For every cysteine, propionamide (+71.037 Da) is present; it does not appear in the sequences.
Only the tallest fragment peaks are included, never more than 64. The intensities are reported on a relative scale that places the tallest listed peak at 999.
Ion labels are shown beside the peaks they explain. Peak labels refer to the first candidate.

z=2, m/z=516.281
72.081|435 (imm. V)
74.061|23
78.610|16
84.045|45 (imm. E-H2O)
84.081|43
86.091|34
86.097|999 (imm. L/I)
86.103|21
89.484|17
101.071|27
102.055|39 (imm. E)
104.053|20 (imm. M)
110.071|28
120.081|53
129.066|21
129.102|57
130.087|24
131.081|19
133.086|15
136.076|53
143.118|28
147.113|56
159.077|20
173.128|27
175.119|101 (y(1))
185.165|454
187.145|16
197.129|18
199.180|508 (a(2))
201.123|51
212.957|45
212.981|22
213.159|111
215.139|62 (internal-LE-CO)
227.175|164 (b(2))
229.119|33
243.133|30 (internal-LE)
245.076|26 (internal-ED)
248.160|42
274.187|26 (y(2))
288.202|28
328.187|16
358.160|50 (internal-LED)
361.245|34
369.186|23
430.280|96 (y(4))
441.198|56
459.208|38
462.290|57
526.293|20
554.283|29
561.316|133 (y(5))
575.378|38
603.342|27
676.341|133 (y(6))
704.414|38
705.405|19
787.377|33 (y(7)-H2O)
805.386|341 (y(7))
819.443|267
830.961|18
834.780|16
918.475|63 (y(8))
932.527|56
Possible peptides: {"LLEDMGVVR": "99%"}
Mods: none | Monoisotopic mass: 1030.5481 Da | Matched intensity: 61% | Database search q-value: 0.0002 | Source protein: RNA-directed DNA polymerase (EXOC3L2, A0AAA9RVT1) | Species: Bos taurus
Apparently also in the isolation window: VLDELTLTK/2 at m/z 516.30, with 147.113 [y(1)], 213.159 [b(2)], 248.160 [y(2)], 328.187 [b(3)], 361.245 [y(3)], 462.290 [y(4)], 575.378 [y(5)], 704.414 [y(6)], 819.443 [y(7)], 932.527 [y(8)]

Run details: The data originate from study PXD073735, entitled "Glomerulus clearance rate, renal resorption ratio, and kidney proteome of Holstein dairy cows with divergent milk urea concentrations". In terms of species, the sample is from Bos taurus. Recorded for this sample: strain: German Holstein; material: kidney cortex and medulla; medium: total mixed ration, 15% crude protein. Digest: trypsin. Measured on Q Exactive HF.